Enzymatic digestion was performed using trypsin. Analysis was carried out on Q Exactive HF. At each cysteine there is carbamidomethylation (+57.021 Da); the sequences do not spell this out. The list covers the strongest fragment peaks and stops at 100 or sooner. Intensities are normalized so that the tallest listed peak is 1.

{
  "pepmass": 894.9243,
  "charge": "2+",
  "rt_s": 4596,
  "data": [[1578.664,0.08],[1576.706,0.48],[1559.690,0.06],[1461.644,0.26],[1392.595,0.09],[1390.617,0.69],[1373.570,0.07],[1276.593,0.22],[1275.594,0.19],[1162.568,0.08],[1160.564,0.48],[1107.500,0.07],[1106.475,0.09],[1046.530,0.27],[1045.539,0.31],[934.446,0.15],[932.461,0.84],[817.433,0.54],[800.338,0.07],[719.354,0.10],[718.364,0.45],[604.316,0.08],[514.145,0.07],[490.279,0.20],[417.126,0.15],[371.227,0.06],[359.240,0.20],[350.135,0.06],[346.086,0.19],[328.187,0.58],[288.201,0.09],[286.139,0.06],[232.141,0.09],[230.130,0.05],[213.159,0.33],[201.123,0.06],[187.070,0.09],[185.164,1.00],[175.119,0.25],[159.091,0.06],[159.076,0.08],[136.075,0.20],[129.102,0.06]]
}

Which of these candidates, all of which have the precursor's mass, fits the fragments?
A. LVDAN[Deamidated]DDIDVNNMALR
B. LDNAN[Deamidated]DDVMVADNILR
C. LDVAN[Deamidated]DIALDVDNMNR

Selected: A, LVDAN[Deamidated]DDIDVNNMALR.

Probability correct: 0.98
Peak labels: 185.164 is a2, 932.461 is y8, 1390.617 is y12, 328.187 is b3, 817.433 is y7, 1160.564 is y10, 1576.706 is y14, 718.364 is y6, 213.159 is b2, 1045.539 is y9, 1461.644 is y13, 175.119 is y1, 1276.593 is y11 M+1, 490.279 is y4, 359.240 is y3, 1275.594 is y11, 346.086 is int(N[Deamidated]DD), 417.126 is int(DAN[Deamidated]D), 187.070 is int(DA), 288.201 is y2, 604.316 is y5, 159.076 is int(DA-CO), 286.139 is int(VDA)